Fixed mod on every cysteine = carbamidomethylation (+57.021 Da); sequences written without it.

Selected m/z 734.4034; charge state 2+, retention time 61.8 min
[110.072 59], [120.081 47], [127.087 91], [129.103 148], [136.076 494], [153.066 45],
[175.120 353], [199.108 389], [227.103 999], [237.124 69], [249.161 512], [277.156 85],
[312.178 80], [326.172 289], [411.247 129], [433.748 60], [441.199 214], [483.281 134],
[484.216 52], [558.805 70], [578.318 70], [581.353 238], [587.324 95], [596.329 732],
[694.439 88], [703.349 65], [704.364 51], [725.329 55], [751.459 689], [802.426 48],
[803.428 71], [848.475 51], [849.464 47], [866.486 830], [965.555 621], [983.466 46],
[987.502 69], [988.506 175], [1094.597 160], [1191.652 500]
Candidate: YIPEVDGIGIVHR
Certainty: confident
Runners-up: none close
Backbone bonds with an ion: 10 of 12; Observed mass: 1466.792 Da; Stretches of unproven order: Y1-I2, G9-I10
Ion assignments:
- 227.10: internal-PE
- 866.49: y8
- 596.33: y11 2+
- 751.46: y7
- 965.56: y9
- 249.16: a2
- 1191.65: y11
- 136.08: imm. Y
- 199.11: internal-PE-CO
- 175.12: y1
- 326.17: internal-PEV
- 581.35: y5
- 441.20: internal-PEVD
- 1094.60: y10
- 483.28: y9 2+
- 411.25: y3
- 587.32: y11-H2O 2+
- 694.44: y6
- 277.16: b2
- 312.18: y2
- 433.75: y8 2+
- 110.07: imm. H
- 848.48: y8-H2O
- 849.46: y8-NH3

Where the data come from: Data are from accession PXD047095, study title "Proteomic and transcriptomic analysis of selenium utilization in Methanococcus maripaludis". The sample derives from Methanococcus maripaludis. The sample: strain: JJ (DSM 2067); genome: CP026606; material: cells; medium: McSe medium. The sample was digested using trypsin. Which instrument and fragmentation? Q Exactive and HCD.